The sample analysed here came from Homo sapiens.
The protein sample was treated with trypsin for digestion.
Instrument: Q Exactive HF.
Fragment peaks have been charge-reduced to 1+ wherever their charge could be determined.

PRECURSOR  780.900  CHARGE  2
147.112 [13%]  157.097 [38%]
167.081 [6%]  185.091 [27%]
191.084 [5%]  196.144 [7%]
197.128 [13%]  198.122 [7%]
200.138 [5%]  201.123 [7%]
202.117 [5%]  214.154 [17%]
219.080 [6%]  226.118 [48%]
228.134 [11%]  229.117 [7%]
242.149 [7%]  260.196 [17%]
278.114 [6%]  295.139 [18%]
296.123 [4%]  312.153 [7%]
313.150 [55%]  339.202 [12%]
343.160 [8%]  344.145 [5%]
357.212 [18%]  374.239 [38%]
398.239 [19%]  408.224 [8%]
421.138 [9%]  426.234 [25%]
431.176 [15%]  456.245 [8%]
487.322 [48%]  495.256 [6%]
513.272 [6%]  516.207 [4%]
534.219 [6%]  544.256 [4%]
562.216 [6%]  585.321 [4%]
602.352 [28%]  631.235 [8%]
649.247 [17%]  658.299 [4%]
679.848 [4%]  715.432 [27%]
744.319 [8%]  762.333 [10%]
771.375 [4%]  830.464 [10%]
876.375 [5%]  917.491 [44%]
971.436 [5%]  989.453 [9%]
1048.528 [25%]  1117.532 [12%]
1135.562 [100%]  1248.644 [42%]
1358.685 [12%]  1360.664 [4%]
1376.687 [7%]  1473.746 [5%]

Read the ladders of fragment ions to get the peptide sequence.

Converting the precursor at m/z 780.900 (2+) to neutral mass gives 1559.785 Da.

The y-ion series, read from the C-terminus, with a start of 19.018 (water plus a proton):
y1 147.112: +128.094 = K
y2 260.196: +113.084 = L/I
y3 374.239: +114.043 = N
y4 487.322: +113.083 = L/I
y5 602.352: +115.030 = D
y6 715.432: +113.080 = L/I
y7 830.464: +115.032 = D
y8 917.491: +87.027 = S
y9 1048.528: +131.037 = M
y10 1135.562: +87.034 = S
y11 1248.644: +113.082 = L/I
y13 1473.746: +225.102 = tentatively P + Q, order unknown
Step from the last y ion to MH+: 87.05 = S

For the b series, read from the N-terminus and start from a proton (1.007):
b2 185.091: +184.084 = tentatively P + S, order unknown
b3 313.150: +128.059 = Q
b4 426.234: +113.084 = L/I
b5 513.272: +87.038 = S

From b 185.091, y 1473.746 and the neutral mass: 97.04 = P

Assigned peptide SPQISMSDIDLNLK, theoretical mass 1559.787 Da. Note that the steps do not separate L from I.

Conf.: very high, 99%
Ion assignments:
147.112,y1
157.097,a2
167.081,b2-H2O
185.091,b2
191.084,int(SM-CO)
198.122,int(PQ-CO)
200.138,int(LN-CO)
201.123,int(IS)
214.154,int(QI-CO)
219.080,int(SM)
226.118,int(PQ)
228.134,int(LN)
229.117,int(DI)
242.149,int(QI)
260.196,y2
295.139,b3-H2O
296.123,b3-NH3
313.150,b3
339.202,int(PQI)
343.160,int(DLN)
344.145,int(DID)
357.212,y3-NH3
374.239,y3
398.239,a4
408.224,b4-H2O
421.138,int(SMSD)
426.234,b4
431.176,int(SDID)
456.245,int(IDLN)
487.322,y4
495.256,b5-H2O
513.272,b5
585.321,y5-NH3
602.352,y5
679.848,y12-H2O++
715.432,y6
830.464,y7
917.491,y8
1048.528,y9
1135.562,y10
1248.644,y11
1358.685,y12-H2O
1473.746,y13